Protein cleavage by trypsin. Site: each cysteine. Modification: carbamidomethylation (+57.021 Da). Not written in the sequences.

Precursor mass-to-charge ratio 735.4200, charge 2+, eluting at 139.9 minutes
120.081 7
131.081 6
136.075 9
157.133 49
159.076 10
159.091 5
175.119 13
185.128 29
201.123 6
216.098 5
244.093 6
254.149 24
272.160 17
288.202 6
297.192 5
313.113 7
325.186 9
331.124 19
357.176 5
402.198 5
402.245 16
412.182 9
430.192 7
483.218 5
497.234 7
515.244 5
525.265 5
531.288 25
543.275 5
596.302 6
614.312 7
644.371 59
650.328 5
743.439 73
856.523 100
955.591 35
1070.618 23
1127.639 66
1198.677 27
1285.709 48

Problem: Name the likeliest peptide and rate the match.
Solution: ALSAGDVLVLENLR, probability 0.99

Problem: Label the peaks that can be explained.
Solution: int SA-28 131.081, a2 157.133, int SA 159.076, y1 175.119, b2 185.128, int LS 201.123, int SAG 216.098, int EN 244.093, b3-18 254.149, b3 272.160, y2 288.202, b4-18 325.186, int SAGD 331.124, int LEN 357.176, y3 402.245, b6-18 497.234, b6 515.244, y4 531.288, b7-18 596.302, b7 614.312, y5 644.371, y6 743.439, y7 856.523, y8 955.591, y9 1070.618, y10 1127.639, y11 1198.677, y12 1285.709

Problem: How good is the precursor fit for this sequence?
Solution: Error in ppm: +0.3 (calculated m/z 735.4197).